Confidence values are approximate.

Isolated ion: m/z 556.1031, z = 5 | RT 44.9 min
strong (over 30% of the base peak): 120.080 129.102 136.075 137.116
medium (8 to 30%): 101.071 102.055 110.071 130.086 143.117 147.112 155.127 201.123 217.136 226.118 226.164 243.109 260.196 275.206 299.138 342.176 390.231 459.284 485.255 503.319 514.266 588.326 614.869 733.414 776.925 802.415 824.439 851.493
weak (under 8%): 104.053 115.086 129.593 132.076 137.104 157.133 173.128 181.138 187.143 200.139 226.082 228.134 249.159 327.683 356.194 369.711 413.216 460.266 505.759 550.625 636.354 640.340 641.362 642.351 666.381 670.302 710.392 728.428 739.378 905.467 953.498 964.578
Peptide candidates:
1. YYKNIGLGFKTPKEAIEGTYIDKK (prob. 90%)
Formula: C130H202N30O37
Calculated monoisotopic mass: 2775.4847 Da
Cleavages seen: 10 of 23
Organism: Homo sapiens
Observed mass: 2775.479 Da
Order taken from the database: Y1-G6, G8-A15, G18-T19
Peak annotations:
ion	m/z
y1	147.112
y2	275.206
y3	390.231
y4	503.319
y5	666.381
y7	824.439
y8	953.498
y9+++	356.194
y17+++	642.351
b6	739.378
y1-H2O	129.102
y1-NH3	130.086
y2-NH3++	129.593
a2	299.138
int GLG	228.134
imm. E	102.055
imm. F	120.080
imm. Y	136.075

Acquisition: The sample derives from Homo sapiens. Peptides were produced with trypsin as the protease. Fragmentation | HCD.